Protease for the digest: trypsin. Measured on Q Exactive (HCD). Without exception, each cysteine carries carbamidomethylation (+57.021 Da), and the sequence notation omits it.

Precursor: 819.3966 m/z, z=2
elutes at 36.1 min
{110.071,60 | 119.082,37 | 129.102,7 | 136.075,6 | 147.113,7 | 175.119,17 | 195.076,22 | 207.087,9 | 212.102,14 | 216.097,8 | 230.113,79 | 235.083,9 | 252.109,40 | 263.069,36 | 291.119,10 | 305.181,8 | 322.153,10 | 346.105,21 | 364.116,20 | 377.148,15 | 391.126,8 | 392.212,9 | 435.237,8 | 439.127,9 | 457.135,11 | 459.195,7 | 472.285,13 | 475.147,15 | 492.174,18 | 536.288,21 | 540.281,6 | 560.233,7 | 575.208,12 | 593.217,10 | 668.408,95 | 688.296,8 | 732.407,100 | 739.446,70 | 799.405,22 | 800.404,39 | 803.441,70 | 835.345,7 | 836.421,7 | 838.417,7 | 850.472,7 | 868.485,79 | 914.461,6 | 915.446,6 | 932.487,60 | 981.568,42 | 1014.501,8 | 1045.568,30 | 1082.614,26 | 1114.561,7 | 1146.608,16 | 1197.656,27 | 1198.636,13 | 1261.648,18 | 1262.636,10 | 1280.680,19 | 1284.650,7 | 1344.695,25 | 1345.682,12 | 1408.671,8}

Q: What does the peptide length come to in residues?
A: Residues: 14.

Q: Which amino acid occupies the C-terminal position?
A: R, arginine.

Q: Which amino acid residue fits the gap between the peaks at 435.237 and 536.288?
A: With a residue mass of 101.048, threonine (T) matches the gap of 101.051.

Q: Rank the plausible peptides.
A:
1) TQM(ox)DTLEAPVTLM(ox)R, probability 0.99

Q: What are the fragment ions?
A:
| m/z | ion |
|---|---|
| 732.407 | y6 |
| 668.408 | y6-CH4SO |
| 868.485 | y8-CH4SO |
| 230.113 | b2 |
| 739.446 | y7-CH4SO |
| 803.441 | y7 |
| 932.487 | y8 |
| 981.568 | y9-CH4SO |
| 1045.568 | y9 |
| 1082.614 | y10-CH4SO |
| 346.105 | internal M(ox)DT-H2O |
| 536.288 | y4 |
| 364.116 | internal M(ox)DT |
| 1261.648 | y11 |
| 492.174 | b4 |
| 175.119 | y1 |
| 1146.608 | y10 |
| 475.147 | b4-NH3 |
| 377.148 | b3 |
| 212.102 | b2-H2O |
| 472.285 | y4-CH4SO |
| 575.208 | b5-H2O |
| 593.217 | b5 |
| 322.153 | y2 |
| 391.126 | internal QM(ox)D |
| 688.296 | b6-H2O |
| 1408.671 | y12 |
| 435.237 | y3 |
| 835.345 | b7 |
| 915.446 | y8-NH3 |